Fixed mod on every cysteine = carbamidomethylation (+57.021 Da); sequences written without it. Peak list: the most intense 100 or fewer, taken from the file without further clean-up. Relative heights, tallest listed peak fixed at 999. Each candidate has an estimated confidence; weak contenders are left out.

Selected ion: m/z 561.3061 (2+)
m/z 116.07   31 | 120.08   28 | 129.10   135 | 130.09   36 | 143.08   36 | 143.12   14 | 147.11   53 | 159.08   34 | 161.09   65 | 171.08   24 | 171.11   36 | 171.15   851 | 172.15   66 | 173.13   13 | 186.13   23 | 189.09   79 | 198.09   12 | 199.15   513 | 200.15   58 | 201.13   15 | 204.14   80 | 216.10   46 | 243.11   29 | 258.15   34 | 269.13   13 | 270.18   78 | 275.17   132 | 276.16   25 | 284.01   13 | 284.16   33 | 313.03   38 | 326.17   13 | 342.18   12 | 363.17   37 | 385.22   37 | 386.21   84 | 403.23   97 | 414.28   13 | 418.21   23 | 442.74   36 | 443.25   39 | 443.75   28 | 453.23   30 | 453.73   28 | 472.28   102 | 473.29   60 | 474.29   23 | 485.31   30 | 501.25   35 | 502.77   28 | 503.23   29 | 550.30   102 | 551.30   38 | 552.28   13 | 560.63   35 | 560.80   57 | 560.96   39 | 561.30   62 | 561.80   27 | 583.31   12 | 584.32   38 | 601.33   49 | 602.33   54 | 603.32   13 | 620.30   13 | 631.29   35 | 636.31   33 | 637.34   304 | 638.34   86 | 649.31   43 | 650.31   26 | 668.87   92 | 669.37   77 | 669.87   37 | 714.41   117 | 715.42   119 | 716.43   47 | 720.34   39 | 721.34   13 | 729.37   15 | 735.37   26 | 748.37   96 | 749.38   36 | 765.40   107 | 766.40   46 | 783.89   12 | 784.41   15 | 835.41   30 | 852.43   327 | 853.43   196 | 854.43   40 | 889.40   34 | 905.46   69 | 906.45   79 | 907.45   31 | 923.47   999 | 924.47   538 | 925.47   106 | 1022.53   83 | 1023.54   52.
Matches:
  VVASQSFQAGK (confidence 0.99)
Modified residues: none
Elemental formula: C49H80N14O16
Intensity explained: 75%
Order not fixed by the main ion series: none
Identified fragments:
Imm-F	120.08
y1-18	129.10
y1-17	130.09
int. VA-28	143.12
y1	147.11
int. AS	159.08
int. VA	171.11
a2	171.15
a2 13C	172.15
y2-18	186.13
int. SQ-18	198.09
b2	199.15
b2 13C	200.15
y2	204.14
int. SQ	216.10
y3-17	258.15
b3	270.18
y3	275.17
int. QSF	363.17
y4-18	385.22
y4-17	386.21
y4	403.23
y8-17(2+)	418.21
y9-18(2+)	453.23
y9-18(2+) 13C	453.73
y10-18(2+)	502.77
y5	550.30
y5 13C	551.30
y6	637.34
y6 13C	638.34
y7-17	748.37
y7-17 13C	749.38
y7	765.40
y7 13C	766.40
y8-17	835.41
y8	852.43
y8 13C	853.43
y8 13C2	854.43
y9-18	905.46
y9-17	906.45
y9-17 13C	907.45
y9	923.47
y9 13C	924.47
y9 13C2	925.47
y10	1022.53
y10 13C	1023.54

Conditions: Sample: Homo sapiens. Fragmentation: HCD.